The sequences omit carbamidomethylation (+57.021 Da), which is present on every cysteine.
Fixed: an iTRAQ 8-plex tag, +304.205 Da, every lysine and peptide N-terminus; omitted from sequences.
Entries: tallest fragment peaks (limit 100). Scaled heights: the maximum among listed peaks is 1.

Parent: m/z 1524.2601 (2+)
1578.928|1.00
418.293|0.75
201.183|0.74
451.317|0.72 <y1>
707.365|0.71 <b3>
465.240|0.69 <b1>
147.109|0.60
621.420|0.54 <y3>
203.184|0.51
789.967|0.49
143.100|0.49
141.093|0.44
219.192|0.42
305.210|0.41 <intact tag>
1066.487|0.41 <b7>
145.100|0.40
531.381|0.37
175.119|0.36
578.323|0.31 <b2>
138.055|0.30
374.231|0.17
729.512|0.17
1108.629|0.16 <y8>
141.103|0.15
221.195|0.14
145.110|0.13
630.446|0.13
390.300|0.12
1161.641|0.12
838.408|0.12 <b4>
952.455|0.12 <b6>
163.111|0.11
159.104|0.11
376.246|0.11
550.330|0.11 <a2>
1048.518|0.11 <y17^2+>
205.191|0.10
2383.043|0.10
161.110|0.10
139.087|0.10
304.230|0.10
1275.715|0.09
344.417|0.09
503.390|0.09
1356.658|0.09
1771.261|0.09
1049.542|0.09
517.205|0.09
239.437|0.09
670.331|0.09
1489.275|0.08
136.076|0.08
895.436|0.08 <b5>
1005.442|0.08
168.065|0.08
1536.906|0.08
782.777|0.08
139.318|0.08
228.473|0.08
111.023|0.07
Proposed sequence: CIEMGGNPLENSGFEPGAFDGLK - probable, 90%
Precursor error: +2.2 ppm; Backbone bonds with an ion: 10 of 22; Organism: Homo sapiens; Observed mass: 3046.506 Da; Residues the ladder does not order: P8-E15, P16-D20, G21-L22

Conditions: Origin (species): Homo sapiens. Sample details: material: uterosacral ligament connective tissue. Enzyme: trypsin. The mass spectrometer was Q Exactive.